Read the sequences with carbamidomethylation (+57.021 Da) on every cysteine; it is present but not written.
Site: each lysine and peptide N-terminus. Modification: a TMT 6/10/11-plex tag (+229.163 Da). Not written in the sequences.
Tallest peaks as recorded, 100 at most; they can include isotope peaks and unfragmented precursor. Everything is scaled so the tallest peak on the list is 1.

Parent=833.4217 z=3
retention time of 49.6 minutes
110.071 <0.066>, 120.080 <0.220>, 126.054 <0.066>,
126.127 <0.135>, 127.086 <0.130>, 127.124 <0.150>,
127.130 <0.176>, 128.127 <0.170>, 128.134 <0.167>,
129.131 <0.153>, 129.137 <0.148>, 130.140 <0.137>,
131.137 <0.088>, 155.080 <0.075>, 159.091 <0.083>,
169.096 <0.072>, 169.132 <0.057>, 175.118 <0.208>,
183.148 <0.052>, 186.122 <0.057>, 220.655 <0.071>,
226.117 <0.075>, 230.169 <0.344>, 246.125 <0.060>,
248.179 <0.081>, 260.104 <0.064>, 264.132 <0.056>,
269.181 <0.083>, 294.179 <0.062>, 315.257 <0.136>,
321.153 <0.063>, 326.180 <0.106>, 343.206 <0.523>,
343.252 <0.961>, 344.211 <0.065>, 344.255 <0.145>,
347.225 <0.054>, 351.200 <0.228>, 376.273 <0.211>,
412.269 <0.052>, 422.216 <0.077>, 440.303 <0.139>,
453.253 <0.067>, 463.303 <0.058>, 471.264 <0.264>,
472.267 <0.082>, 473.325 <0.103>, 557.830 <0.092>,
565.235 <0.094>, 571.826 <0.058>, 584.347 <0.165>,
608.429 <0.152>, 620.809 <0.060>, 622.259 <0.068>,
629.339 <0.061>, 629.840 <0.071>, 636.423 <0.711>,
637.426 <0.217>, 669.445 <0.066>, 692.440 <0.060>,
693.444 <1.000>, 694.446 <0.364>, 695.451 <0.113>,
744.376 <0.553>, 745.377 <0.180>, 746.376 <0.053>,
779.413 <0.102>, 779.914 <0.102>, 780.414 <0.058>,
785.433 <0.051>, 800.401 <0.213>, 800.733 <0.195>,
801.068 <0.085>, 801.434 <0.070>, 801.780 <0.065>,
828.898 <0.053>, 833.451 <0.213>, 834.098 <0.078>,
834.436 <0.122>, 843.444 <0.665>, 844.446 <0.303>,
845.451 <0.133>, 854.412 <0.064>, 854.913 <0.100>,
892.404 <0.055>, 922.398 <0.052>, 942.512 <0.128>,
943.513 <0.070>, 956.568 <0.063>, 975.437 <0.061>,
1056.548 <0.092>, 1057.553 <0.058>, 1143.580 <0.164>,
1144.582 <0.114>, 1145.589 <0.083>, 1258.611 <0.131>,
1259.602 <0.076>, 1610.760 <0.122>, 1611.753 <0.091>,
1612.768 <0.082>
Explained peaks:
tag reporter	126.127
GP-CO internal	127.086
tag reporter	127.124
tag reporter	127.130
tag reporter	128.127
tag reporter	128.134
tag reporter	129.131
tag reporter	129.137
tag reporter	130.140
tag reporter	131.137
GP internal	155.080
imm. W	159.091
PA internal	169.096
y1	175.118
QP internal	226.117
cleaved tag	230.169
VC internal	260.104
PPV internal	294.179
a1	315.257
y3-NH3	326.180
y3	343.206
b1	343.252
y3 13C	344.211
b1 13C	344.255
PPVG internal	351.200
b2	440.303
y4-H2O	453.253
y4	471.264
y4 13C	472.267
y5	584.347
a4	608.429
y11-H2O^2+	620.809
b4	636.423
b4 13C	637.426
b5	693.444
b5 13C	694.446
b5 13C2	695.451
y6	744.376
y6 13C	745.377
y6 13C2	746.376
y7	843.444
y7 13C	844.446
y7 13C2	845.451
y15-H3PO4^2+	854.412
y15-H3PO4^2+ 13C	854.913
y8	942.512
y8 13C	943.513
b8-H3PO4	956.568
y9	1056.548
y9 13C	1057.553
y10	1143.580
y10 13C	1144.582
y10 13C2	1145.589
y11	1258.611
y14-H3PO4	1610.760
y14-H3PO4 13C	1611.753
y14-H3PO4 13C2	1612.768
Sequence: LPPVGPPS[+79.9663]WDSNVVCIQPAR 99%
Modified residues: phosphorylation on S8 | Calculated mass: 2497.2392 Da | Error: +1.6 ppm | Matched intensity: 75% | Bonds covered: 14 of 19 | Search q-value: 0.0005 | Protein match: Tax1-binding protein 1 homolog B (tax1bp1b, Q6P132) | Protein positions: 696-715 | Organism: Danio rerio | Precursor neutral mass: 2497.243 Da

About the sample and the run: The biological material was derived from Danio rerio. The study asks how loss of the fatty acid elongase elovl6 rewires lipid and glucose metabolism in zebrafish liver. Livers of wild-type and elovl6 knockout fish (three fish pooled per sample, three samples per genotype) were analysed by transcriptomics, TMT proteomics and TMT phosphoproteomics. These runs are high-pH fractions of one TMT-labelled, phosphopeptide-enriched pool holding both genotypes. Conditions of this sample: material: liver; extract: IMAC phosphopeptide enrichment; tmt mix: wild type and elovl6 knockout livers. Proteolytic enzyme: trypsin. Measured on Q Exactive Plus (HCD).